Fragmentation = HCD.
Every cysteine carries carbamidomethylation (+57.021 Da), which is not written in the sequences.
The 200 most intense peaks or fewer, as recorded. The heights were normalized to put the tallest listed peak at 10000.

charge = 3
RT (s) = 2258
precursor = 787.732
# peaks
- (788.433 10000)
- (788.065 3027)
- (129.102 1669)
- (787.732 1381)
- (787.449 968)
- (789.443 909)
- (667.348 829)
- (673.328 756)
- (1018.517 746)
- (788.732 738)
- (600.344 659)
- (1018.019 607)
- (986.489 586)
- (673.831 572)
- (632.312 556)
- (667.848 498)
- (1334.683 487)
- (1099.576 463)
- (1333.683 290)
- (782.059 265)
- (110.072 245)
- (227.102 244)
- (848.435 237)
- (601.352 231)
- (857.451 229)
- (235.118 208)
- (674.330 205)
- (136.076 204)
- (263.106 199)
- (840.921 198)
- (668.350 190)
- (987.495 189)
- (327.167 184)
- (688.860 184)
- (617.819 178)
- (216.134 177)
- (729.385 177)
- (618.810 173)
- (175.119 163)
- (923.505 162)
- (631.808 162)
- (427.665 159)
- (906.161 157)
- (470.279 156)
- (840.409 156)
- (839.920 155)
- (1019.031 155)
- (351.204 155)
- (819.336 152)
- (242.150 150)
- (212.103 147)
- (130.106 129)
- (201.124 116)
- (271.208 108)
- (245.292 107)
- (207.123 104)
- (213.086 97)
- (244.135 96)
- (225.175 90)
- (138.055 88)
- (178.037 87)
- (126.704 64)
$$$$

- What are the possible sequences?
  [Gln->pyro-Glu]-QSKPEIQYAPHLEQEPTNLR [99%]

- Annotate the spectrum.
  110.072 → H immonium
136.076 → Y immonium
175.119 → y1
207.123 → internal PH-CO
216.134 → internal SK
227.102 → internal PE
235.118 → internal PH
242.150 → internal IQ
327.167 → b3
600.344 → y5
601.352 → y5 isotope
618.810 → y10^2
631.808 → b11^2
667.348 → y11^2
667.848 → y11^2 isotope
668.350 → y11^2 2nd isotope
729.385 → y6
782.059 → precursor-NH3^3
787.732 → precursor^3
788.065 → precursor^3 isotope
839.920 → y14-NH3^2
840.409 → y7-NH3
848.435 → y14^2
857.451 → y7
986.489 → y8
987.495 → y8 isotope
1018.019 → y17^2
1018.517 → y17^2 isotope
1099.576 → y9
1333.683 → y11

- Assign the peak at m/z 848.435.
  The m/z 848.435 peak is y14^2, meaning the last 14 residues (QYAPHLEQEPTNLR), charge 2+.

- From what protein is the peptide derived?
  Transmembrane protein 59 (TMEM59, Q9BXS4), residues 181 to 200.

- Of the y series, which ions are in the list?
  y1, y5, y6, y7, y8, y9, y10, y11, y14 and y17.

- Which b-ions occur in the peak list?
  b3 and b11.